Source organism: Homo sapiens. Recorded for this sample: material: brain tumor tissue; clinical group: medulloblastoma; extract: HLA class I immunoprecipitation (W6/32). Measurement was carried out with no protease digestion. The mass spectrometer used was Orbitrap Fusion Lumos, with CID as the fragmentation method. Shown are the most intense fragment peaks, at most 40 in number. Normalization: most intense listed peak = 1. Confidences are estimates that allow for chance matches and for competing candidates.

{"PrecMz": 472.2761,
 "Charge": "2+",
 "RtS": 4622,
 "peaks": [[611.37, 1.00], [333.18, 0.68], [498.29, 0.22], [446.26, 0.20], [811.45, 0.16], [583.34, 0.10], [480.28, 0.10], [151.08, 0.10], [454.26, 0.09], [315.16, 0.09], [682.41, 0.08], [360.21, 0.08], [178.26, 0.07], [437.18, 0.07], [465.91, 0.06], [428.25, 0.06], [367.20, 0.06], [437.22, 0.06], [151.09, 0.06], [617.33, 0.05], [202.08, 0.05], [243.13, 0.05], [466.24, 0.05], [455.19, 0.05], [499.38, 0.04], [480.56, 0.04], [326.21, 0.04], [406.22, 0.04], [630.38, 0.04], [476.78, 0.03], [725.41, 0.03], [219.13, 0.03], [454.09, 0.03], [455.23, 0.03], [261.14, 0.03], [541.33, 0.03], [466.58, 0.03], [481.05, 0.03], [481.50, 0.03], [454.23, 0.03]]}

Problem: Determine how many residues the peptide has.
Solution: 9 residues long.

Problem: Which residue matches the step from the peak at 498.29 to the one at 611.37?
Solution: That is a gap of 113.08, so it matches leucine or isoleucine (L/I) (residue mass 113.08).

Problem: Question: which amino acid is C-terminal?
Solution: Leucine or isoleucine (L/I)

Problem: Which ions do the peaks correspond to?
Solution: y2 = 219.13, y3 = 333.18, y4 = 446.26, y6 = 630.38, b5 = 498.29, b6 = 611.37, b7 = 725.41, y3-H2O = 315.16, y4-H2O = 428.25, y5-H2O = 541.33, b4-H2O = 367.20, b5-H2O = 480.28, internal NS = 202.08

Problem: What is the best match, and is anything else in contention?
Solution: EAIALINSL (very high)

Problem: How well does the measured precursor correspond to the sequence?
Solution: Referenced to the computed m/z of 472.2766, the error is -1.0 ppm.

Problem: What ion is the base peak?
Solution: m/z 611.37 is b6: the first 6 residues (EAIALI), charge 1+.